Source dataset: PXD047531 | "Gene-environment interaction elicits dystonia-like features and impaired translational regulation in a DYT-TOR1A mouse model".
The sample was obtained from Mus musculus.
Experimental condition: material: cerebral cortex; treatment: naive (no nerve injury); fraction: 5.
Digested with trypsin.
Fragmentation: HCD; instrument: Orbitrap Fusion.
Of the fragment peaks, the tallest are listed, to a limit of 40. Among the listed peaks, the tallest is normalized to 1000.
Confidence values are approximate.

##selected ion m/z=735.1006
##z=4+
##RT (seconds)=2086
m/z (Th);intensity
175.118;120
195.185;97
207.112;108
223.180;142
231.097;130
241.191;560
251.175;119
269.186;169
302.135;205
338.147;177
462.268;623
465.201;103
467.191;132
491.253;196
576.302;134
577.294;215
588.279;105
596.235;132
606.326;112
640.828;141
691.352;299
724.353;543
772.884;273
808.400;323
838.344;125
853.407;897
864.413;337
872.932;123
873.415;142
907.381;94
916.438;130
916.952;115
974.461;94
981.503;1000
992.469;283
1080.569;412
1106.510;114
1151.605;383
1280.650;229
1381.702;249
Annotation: {"175.118": "y1+", "231.097": "internal TE", "241.191": "a2+", "251.175": "b2-H2O+", "269.186": "b2+", "302.135": "internal TEA", "338.147": "internal EAH", "462.268": "y4+", "465.201": "internal EAYT", "467.191": "internal EAHE", "491.253": "y8++", "576.302": "y10++", "577.294": "y5+", "606.326": "b5+", "640.828": "y11++", "691.352": "y12++", "772.884": "y13++", "808.400": "y14++", "853.407": "y7+", "864.413": "b7+", "872.932": "y15++", "916.438": "y16++", "974.461": "b8-H2O+", "981.503": "y8+", "992.469": "b8+", "1080.569": "y9+", "1106.510": "b9+", "1151.605": "y10+", "1280.650": "y11+", "1381.702": "y12+"}
Possible peptides:
* [Acetyl]-LLEAHEEQNSEAYTEAVKEFDSISR (medium, 80%)
Measured neutral mass: 2936.373 Da